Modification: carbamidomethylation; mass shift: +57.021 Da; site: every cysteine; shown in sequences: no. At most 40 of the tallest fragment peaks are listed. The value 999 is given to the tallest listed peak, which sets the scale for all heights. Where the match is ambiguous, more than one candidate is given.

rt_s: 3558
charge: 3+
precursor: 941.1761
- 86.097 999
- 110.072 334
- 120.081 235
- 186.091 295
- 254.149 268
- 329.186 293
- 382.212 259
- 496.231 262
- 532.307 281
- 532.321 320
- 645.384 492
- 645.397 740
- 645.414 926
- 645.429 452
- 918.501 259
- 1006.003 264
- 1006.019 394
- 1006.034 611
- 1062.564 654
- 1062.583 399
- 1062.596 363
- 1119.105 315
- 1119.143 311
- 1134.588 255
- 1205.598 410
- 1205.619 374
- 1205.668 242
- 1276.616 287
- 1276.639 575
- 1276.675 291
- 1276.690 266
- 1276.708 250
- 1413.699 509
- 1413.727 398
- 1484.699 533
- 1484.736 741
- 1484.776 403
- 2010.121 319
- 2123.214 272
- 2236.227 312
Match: ASLGANAILGVSLAVAHAASEASDLPLFR - good
Mods: none; Formula: C125H205N35O39; Matched intensity: 47%; Bond coverage: 12 of 28; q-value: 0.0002; Protein match: Enolase (eno, A0A423V6L4); Protein positions: 104-132; Organism: Streptomyces globisporus; Order not fixed by the main ion series: A1-G4, A5-A7, G10-V15, S20-E21, A22-D24, P26-R29
Annotated peaks: 86.097 [imm(L/I)] | 645.414 [y(5)] | 1484.736 [y(14)] | 1006.034 [y(20)(2+)] | 1276.639 [y(12)] | 1413.699 [y(13)] | 1062.583 [y(21)(2+)] | 1205.619 [y(11)] | 110.072 [imm(H)] | 532.321 [y(4)] | 1119.105 [y(22)(2+)] | 329.186 [b(4)] | 254.149 [b(3)-H2O] | 918.501 [y(8)] | 382.212 [b(5)-H2O] | 1134.588 [y(10)] | 120.081 [imm(F)]

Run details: The biological material was derived from Streptomyces globisporus. Sample details: material: mycelium; setting: rhizosphere isolate of wild medicinal plants; medium: ISP-4 broth; time: 3 days growth; extract: intracellular proteins, tryptic digest. enzyme=trypsin. The peptides were measured on TripleTOF 5600.